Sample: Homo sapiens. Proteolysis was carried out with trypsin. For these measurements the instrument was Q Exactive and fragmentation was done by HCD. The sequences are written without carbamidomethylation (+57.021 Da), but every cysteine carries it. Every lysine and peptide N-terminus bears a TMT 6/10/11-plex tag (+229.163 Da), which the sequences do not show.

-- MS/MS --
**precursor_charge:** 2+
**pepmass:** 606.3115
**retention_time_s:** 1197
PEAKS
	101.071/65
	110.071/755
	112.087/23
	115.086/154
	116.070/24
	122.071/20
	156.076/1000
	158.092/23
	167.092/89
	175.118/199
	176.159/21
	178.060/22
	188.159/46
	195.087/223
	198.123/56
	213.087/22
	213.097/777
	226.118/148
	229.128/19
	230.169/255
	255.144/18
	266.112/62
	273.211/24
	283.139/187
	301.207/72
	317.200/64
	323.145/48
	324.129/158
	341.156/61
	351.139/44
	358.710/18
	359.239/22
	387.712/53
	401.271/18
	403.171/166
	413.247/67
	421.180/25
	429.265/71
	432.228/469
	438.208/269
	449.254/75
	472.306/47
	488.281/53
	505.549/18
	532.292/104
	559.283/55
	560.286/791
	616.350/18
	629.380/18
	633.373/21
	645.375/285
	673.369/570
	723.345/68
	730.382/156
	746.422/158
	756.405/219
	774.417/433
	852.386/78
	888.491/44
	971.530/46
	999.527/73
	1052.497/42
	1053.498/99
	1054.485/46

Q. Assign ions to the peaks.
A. 156.076 -> y1, 213.097 -> y2, 341.156 -> y3, 438.208 -> y4, 317.200 -> b1, 432.228 -> b2, 560.286 -> b3, 673.369 -> b4, 774.417 -> b5, 999.527 -> b7, 195.087 -> y2-18, 323.145 -> y3-18, 324.129 -> y3-17, 421.180 -> y4-17, 756.405 -> b5-18, 532.292 -> a3, 645.375 -> a4, 746.422 -> a5, 971.530 -> a7, 198.123 -> int PQ-28, 226.118 -> int PQ, 283.139 -> int PQG, 101.071 -> Imm-Q, 110.071 -> Imm-H, 230.169 -> tag ion

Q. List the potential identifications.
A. SDQLTPQGH
Match confidence: 99%
Close rivals: nothing close

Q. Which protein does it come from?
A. Protein YIPF2 (YIPF2, Q9BWQ6), residues 31 to 39.